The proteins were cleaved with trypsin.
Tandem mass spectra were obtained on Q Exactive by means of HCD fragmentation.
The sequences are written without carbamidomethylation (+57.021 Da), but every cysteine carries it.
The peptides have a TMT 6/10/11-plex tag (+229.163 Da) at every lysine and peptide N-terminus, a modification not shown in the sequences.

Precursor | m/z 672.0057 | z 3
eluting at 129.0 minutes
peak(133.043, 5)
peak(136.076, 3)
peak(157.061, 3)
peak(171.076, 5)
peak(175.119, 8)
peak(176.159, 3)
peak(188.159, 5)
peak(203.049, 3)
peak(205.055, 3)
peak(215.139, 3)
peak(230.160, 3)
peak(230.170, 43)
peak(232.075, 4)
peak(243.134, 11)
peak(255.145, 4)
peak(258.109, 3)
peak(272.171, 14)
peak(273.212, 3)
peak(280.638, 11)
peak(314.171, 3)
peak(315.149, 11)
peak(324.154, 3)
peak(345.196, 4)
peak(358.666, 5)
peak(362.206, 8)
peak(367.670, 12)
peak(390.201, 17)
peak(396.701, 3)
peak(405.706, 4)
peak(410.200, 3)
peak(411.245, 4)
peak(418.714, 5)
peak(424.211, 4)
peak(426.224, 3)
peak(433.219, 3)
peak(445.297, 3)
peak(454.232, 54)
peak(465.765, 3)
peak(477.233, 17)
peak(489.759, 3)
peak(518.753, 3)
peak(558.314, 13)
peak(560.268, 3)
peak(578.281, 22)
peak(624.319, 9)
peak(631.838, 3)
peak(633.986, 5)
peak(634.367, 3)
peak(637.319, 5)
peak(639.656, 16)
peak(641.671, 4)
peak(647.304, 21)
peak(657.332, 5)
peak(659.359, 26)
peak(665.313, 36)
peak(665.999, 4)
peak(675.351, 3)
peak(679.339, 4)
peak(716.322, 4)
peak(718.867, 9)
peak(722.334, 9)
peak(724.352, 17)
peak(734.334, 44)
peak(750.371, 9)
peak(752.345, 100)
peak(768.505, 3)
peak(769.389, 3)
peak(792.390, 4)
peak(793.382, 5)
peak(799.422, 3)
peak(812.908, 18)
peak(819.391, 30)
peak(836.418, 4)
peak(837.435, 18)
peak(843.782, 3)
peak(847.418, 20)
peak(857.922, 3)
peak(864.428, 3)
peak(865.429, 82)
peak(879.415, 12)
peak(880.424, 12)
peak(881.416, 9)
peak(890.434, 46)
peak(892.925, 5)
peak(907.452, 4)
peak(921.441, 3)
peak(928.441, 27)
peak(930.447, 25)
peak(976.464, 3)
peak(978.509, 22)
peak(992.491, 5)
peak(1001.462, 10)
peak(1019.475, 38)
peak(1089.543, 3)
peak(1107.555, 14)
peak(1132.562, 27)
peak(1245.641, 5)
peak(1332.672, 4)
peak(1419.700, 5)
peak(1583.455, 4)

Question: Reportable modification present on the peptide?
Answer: None to report.

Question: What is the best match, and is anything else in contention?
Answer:
1. CSTSSLLEACTFRRP - very high

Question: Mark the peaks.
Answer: 133.043 imm C(cam), 215.139 LE-CO internal, 230.170 whole tag, 232.075 AC internal, 243.134 LE internal, 255.145 y2-NH3, 272.171 y2, 314.171 LEA internal, 362.206 a1, 390.201 b1, 410.200 y6-NH3^2+, 411.245 y3-NH3, 418.714 y6^2+, 454.232 y7^2+, 477.233 b2, 518.753 y8^2+, 558.314 y4-NH3, 560.268 b3-H2O, 578.281 b3, 631.838 y10^2+, 637.319 a4, 647.304 b4-H2O, 659.359 y5-NH3, 665.313 b4, 665.999 p-H2O^3+, 675.351 y11^2+, 718.867 y12^2+, 724.352 a5, 734.334 b5-H2O, 752.345 b5, 769.389 y13^2+, 812.908 y14^2+, 819.391 y6-NH3, 836.418 y6, 837.435 a6, 847.418 b6-H2O, 865.429 b6, 890.434 y7-NH3, 907.452 y7, 978.509 b7, 1019.475 y8-NH3, 1089.543 b8-H2O, 1107.555 b8, 1132.562 y9-NH3, 1245.641 y10-NH3, 1332.672 y11-NH3, 1419.700 y12-NH3

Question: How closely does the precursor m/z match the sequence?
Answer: With a calculated m/z of 672.0064, the error comes to -1.1 ppm.

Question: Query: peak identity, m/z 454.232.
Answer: The signal at m/z 454.232 is annotated y7^2+: the last 7 residues (ACTFRRP), charge 2+.